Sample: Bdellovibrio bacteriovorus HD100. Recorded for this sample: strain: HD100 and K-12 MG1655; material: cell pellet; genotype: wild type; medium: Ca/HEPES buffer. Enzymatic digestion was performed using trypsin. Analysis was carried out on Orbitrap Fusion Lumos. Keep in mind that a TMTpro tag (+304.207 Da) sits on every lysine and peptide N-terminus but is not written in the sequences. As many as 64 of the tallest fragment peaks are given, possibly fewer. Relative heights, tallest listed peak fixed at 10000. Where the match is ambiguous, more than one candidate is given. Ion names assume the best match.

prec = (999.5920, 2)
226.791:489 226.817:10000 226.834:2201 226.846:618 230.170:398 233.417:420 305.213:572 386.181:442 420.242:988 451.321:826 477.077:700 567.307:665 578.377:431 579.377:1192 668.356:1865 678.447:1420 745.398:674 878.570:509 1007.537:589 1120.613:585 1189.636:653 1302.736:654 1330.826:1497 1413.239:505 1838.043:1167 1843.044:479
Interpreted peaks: 305.21: whole tag, 420.24: b1, 451.32: y1, 567.31: b2, 579.38: y2, 668.36: b3, 678.45: y3, 878.57: y5, 1007.54: b6, 1120.61: b7, 1189.64: b8-H2O, 1302.74: b9-H2O, 1330.83: y9
Candidates:
- DFTPIELSIVQK [very high]
Modifications: only the fixed ones; Monoisotopic mass: 1997.1694 Da; Mass error: +0.0 ppm; Share of listed intensity explained: 39%; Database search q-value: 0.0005; Source protein: Flagellar motor switch protein FliM (fliM, Q6MI46); Observed mass: 1997.169 Da; Order taken from the database: P4-E6, S8-I9